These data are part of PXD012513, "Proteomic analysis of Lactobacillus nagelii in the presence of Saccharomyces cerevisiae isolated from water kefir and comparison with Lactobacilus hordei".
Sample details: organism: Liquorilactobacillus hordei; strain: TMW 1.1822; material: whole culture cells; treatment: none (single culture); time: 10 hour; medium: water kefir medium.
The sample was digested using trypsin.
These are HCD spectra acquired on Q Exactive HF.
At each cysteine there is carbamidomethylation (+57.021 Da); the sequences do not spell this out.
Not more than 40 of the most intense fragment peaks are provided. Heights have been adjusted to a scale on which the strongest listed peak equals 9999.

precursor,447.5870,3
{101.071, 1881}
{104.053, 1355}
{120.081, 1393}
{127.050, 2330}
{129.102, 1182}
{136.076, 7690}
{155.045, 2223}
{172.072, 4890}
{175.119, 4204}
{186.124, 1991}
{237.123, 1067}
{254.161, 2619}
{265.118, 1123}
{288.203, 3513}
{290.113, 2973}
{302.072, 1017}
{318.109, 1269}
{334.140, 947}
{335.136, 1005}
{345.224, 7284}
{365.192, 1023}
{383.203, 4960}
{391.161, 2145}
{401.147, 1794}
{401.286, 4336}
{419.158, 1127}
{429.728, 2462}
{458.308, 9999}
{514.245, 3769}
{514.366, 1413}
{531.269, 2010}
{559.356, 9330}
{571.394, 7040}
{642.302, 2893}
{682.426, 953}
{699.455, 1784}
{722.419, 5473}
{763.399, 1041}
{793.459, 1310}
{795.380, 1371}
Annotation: y1 at 175.119; y2 at 288.203; y3 at 401.286; y4 at 514.366; y5 at 571.394; y6 at 699.455; b2 at 254.161; b3 at 383.203; b4 at 514.245; b5 at 642.302; y6-17 at 682.426; b3-18 at 365.192; Q immonium at 101.071; M immonium at 104.053
Putative IDs:
1. RPEMQQGLILR 0.99
Elemental formula: C57H101N19O16S | Bonds covered: 9 of 10 | Protein: Aspartate--tRNA ligase (aspS, A0A3S6QUK1) | Neutral mass: 1339.739 Da | Order taken from the database: R1-P2
Further peaks fit a co-eluting peptide: GNYTLGIR [z=2] - b2 at 172.072; b3 at 335.136; y3 at 345.224; y4 at 458.308; y5 at 559.356; y6 at 722.419